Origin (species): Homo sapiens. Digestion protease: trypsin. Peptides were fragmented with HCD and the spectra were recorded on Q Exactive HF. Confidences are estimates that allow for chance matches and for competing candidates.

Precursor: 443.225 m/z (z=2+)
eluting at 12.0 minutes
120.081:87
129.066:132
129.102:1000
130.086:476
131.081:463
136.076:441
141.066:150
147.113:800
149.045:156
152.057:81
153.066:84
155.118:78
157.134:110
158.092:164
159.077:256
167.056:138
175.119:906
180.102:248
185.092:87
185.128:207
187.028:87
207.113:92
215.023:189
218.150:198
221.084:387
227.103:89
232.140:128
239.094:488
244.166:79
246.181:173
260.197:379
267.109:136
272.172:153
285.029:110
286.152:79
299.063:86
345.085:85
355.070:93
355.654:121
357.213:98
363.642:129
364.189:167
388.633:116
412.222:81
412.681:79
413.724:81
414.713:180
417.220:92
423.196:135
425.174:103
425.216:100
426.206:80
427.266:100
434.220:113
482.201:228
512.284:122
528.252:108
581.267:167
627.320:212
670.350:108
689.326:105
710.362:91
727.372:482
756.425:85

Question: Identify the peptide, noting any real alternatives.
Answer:
1) GTGGTHEVK, probability 0.99

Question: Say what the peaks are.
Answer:
129.102 y1-H2O
130.086 y1-NH3
131.081 a2
141.066 b2-H2O
147.113 y1
159.077 b2
246.181 y2
357.213 y3-H2O
364.189 y7(2+)
414.713 y8(2+)
425.174 internal GTHE
434.220 parent-H2O(2+)
512.284 y4
670.350 y6
727.372 y7

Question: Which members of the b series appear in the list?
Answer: b2.

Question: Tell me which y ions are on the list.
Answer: y1, y2, y4, y6, y7 and y8.

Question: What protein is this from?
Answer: Microtubule-associated serine/threonine-protein kinase 3 (MAST3, O60307), residues 627 to 635.